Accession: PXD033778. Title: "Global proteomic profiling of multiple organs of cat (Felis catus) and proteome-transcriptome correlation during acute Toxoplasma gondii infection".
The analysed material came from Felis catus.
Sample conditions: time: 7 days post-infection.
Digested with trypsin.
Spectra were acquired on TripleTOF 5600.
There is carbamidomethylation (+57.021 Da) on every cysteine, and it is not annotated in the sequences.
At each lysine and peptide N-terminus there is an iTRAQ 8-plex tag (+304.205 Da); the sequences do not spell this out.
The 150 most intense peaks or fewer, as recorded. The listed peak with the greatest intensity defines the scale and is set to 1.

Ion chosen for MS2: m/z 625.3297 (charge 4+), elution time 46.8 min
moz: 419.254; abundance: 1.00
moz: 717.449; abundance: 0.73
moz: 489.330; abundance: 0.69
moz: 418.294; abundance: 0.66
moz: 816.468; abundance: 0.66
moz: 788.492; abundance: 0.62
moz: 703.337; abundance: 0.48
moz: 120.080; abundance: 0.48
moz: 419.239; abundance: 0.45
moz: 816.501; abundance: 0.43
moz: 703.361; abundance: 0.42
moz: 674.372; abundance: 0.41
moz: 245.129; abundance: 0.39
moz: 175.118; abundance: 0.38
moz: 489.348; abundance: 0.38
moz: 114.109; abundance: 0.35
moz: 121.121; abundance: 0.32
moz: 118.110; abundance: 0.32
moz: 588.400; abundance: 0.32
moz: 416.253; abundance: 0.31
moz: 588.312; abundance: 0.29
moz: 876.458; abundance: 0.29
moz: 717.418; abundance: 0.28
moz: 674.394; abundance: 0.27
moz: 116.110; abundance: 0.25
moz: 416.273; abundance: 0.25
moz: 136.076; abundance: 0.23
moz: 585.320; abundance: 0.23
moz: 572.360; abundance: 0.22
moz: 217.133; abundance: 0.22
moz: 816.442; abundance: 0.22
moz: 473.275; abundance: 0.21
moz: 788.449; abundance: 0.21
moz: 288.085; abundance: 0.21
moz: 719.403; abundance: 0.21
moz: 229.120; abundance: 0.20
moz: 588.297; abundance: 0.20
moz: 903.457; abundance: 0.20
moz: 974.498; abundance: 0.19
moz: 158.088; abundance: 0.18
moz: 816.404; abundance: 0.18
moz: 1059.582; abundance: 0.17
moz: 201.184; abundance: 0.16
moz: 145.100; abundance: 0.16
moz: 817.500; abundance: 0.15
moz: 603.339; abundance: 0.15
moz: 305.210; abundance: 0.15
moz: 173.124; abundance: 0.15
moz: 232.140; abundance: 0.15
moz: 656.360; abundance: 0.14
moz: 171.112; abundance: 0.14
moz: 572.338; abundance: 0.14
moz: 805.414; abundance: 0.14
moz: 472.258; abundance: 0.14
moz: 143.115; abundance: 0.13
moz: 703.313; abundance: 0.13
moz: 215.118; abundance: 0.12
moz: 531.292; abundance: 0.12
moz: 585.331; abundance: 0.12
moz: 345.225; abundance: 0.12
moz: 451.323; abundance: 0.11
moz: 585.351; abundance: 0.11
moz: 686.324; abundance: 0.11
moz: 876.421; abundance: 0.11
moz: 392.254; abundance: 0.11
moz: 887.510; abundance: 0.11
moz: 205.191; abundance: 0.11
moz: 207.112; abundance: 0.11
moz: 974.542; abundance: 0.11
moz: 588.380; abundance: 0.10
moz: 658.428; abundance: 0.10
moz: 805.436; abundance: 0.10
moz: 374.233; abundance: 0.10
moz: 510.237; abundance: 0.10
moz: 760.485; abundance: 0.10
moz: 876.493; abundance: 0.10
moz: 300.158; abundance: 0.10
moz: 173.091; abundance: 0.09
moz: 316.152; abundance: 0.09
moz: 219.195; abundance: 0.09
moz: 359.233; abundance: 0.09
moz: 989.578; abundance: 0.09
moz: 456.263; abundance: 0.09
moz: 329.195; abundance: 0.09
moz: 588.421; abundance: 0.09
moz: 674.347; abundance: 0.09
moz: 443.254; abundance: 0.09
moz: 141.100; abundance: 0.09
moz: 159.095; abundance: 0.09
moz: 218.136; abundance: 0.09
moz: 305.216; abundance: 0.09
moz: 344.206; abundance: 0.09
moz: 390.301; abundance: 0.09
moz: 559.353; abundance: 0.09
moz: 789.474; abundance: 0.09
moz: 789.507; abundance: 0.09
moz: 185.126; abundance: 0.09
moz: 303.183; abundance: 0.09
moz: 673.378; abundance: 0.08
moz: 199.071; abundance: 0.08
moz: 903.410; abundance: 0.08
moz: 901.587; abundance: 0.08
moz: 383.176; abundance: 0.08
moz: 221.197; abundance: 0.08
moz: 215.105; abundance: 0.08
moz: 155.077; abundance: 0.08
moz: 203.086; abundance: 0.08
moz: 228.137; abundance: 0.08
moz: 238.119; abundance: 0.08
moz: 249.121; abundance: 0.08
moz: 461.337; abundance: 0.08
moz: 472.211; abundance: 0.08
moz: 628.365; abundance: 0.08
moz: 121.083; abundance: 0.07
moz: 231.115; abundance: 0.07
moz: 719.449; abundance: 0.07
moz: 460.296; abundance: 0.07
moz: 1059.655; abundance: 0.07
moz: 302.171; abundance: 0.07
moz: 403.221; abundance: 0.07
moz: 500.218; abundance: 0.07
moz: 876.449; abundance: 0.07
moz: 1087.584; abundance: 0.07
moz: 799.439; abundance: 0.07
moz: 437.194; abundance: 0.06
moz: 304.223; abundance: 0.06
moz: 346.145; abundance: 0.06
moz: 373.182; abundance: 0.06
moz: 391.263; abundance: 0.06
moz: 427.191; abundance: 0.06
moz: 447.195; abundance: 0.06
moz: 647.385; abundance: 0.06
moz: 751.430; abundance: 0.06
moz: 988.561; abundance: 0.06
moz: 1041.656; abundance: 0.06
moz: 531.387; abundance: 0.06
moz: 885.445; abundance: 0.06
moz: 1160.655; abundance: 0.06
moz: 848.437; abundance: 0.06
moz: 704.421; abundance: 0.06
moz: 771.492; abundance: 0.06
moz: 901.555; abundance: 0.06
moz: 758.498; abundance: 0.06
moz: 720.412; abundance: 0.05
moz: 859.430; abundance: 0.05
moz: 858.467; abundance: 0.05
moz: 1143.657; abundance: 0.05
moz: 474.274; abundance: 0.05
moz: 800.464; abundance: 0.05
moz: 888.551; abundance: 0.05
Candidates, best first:
  NPSAMAVESFTATAPFVQIGR (0.99)
Modified residues: only the fixed ones
Molecular formula: C104[13C]7H176N29[15N]O33S
Calculated mass: 2497.2942 Da
Error: -1.8 ppm
Protein match: Transmembrane protein 43 (TMEM43, A0ABI7XBY5)
Precursor neutral mass: 2497.290 Da
Fragment annotation: 114.109 (tag reporter), 116.110 (tag reporter), 118.110 (tag reporter), 121.121 (tag reporter), 175.118 (y1), 215.118 (y2-NH3), 232.140 (y2), 305.210 (intact tag), 316.152 (internal-VES), 345.225 (y3), 391.263 (a1), 419.254 (b1), 456.263 (y4-NH3), 473.275 (y4), 474.274 (y4+i), 572.360 (y5), 585.331 (b3-H2O), 603.339 (b3), 656.360 (b4-H2O), 674.372 (b4), 719.403 (y6), 720.412 (y6+i), 799.439 (y7-NH3), 805.414 (b5), 816.468 (y7), 859.430 (b6-NH3), 876.458 (b6), 887.510 (y8), 988.561 (y9), 1059.582 (y10), 1160.655 (y11)